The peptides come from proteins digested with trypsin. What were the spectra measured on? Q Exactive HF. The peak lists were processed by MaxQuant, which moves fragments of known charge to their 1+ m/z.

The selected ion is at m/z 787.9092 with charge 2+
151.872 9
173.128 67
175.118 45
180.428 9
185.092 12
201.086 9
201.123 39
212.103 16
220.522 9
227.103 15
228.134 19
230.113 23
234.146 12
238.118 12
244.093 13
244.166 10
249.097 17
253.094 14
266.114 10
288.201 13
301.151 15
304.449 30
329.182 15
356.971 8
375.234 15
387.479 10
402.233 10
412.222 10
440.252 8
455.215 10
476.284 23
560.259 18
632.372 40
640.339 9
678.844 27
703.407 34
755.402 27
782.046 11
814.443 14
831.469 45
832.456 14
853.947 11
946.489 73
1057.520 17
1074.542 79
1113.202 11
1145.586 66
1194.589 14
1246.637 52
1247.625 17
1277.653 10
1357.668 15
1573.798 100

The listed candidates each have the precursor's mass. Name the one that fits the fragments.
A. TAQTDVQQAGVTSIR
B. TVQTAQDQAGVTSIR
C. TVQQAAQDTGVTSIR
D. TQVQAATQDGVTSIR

Answer: B
Matched b and y fragment ions: 8 for A, 13 for B, 8 for C and 8 for D.

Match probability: 0.99
Fragment ions:
- a2, 173.128
- y1, 175.118
- b2, 201.123
- QT-H2O internal, 212.103
- VQ internal, 228.134
- QT internal, 230.113
- QD internal, 244.093
- y2, 288.201
- QTA internal, 301.151
- b3, 329.182
- y3, 375.234
- b4-H2O, 412.222
- y4, 476.284
- y6, 632.372
- y13-H2O(2+), 678.844
- y7, 703.407
- y8-NH3, 814.443
- y8, 831.469
- y9, 946.489
- y10-NH3, 1057.520
- y10, 1074.542
- y11, 1145.586
- y12, 1246.637
- y13-NH3, 1357.668